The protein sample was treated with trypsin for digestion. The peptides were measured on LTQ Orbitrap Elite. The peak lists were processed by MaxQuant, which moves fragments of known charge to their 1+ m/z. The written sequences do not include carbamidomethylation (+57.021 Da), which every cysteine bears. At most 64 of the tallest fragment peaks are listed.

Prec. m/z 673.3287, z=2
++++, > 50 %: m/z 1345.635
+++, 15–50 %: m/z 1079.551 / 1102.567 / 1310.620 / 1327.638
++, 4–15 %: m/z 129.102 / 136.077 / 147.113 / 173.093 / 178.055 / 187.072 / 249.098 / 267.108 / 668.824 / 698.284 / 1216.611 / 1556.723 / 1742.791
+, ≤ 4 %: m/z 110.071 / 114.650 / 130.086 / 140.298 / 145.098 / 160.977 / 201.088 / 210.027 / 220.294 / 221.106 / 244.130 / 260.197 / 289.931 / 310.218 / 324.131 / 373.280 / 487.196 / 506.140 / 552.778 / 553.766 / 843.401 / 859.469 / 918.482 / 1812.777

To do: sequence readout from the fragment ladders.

Precursor record: m/z 673.3287 | charge 2+ | neutral mass 1344.643 Da.

y ladder, starting at 19.018 for water plus a proton, read from the C-terminus:
y1 147.113: +128.095 = K
y2 260.197: +113.084 = L/I
y3 373.280: +113.083 = L/I
y? 859.469: +486.189 = residues not identified by this step
y? 1079.551: +220.082 = a gap consistent with G + Y
y? 1216.611: +137.060 = H
Intact peptide (MH+) less the final y ion: 129.04 = E

b series, N-terminal end first, starting from the mass of a proton (1.007):
b2 267.108: +266.101 = a gap consistent with E + H
b3 324.131: +57.023 = G
b4 487.196: +163.065 = Y

Reading, N- to C-terminus: EHGY[486.189]LLK (unresolved stretches are given as masses). Any L could be I.

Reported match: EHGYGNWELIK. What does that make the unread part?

Gap 486.189 -> GNWE (486.186)
Peptide mass: 1344.646 Da (calculated).

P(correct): 0.99
Explained peaks: y1 +K = 147.113, y2 +I = 260.197, y3 +L = 373.280, y7 = 859.469, y9 +GY = 1079.551, y10 +H = 1216.611, b2 +EH = 267.108, b3 +G = 324.131, b4 +Y = 487.196, y1-18 = 129.102, y1-17 = 130.086, b2-18 = 249.098, imm. H = 110.071, imm. Y = 136.077